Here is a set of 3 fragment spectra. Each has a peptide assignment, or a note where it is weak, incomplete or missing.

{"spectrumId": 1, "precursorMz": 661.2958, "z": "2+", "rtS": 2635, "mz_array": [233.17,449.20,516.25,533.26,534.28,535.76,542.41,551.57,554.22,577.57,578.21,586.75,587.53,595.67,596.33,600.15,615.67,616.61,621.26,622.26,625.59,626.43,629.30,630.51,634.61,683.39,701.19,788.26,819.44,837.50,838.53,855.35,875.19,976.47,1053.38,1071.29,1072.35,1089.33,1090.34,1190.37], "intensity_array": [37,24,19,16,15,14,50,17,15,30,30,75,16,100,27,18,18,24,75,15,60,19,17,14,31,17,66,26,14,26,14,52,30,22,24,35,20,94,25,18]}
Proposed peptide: DSTYSM(ox)SSTLTL 0.99
Ions assigned: 233.17 (y2) | 449.20 (b4-H2O) | 516.25 (y5-H2O) | 554.22 (b5) | 621.26 (y6) | 622.26 (y6 13C) | 701.19 (b6) | 788.26 (b7) | 855.35 (y8) | 875.19 (b8) | 976.47 (b9) | 1071.29 (b10-H2O) | 1072.35 (b10-H2O 13C) | 1089.33 (b10) | 1090.34 (b10 13C) | 1190.37 (b11)

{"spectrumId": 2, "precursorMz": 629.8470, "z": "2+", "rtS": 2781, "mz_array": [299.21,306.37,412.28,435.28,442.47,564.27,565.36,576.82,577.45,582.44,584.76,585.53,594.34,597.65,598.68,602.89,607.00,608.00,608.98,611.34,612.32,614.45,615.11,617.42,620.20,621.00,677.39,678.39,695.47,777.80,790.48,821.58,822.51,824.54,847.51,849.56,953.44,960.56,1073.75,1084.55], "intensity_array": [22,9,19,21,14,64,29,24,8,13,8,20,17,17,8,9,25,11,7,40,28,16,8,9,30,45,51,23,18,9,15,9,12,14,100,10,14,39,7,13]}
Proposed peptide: (cam)-AGLLGLLEEMR 0.60 or none of these 0.40
Ions assigned: 299.21 (b3) | 412.28 (b4) | 435.28 (y3) | 564.27 (y4) | 565.36 (y4 13C) | 582.44 (b6) | 621.00 (parent-H2O²⁺) | 677.39 (y5) | 678.39 (y5 13C) | 695.47 (b7) | 790.48 (y6) | 824.54 (b8) | 847.51 (y7) | 953.44 (b9) | 960.56 (y8) | 1073.75 (y9) | 1084.55 (b10)

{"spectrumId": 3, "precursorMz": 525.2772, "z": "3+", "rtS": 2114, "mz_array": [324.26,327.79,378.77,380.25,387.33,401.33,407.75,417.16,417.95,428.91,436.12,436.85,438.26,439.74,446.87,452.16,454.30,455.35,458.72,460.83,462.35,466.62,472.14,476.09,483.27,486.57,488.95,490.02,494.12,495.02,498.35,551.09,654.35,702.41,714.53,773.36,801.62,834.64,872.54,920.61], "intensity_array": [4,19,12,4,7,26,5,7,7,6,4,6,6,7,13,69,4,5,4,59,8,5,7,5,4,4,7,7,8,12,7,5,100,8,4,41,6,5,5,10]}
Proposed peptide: C(pam)RVNSAAFPAPIEK 0.35 or none of these 0.65
Ions assigned: 327.79 (y6²⁺) | 387.33 (b7²⁺) | 401.33 (y7²⁺) | 436.85 (y8²⁺) | 452.16 (b8-H2O²⁺ or b8-NH3²⁺) | 460.83 (b8²⁺) | 654.35 (y6) | 702.41 (b6) | 714.53 (b13²⁺) | 773.36 (b7) | 801.62 (y7) | 872.54 (y8) | 920.61 (b8)

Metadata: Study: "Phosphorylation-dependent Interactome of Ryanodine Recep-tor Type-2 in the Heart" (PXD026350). In terms of species, the sample is from Mus musculus. The sample: material: heart ventricle lysate; treatment: anti-RyR2 antibody. The enzyme used for digestion was trypsin. Setup: LTQ Orbitrap Discovery, CID. Expect fragment mass errors of up to 0.5 m/z.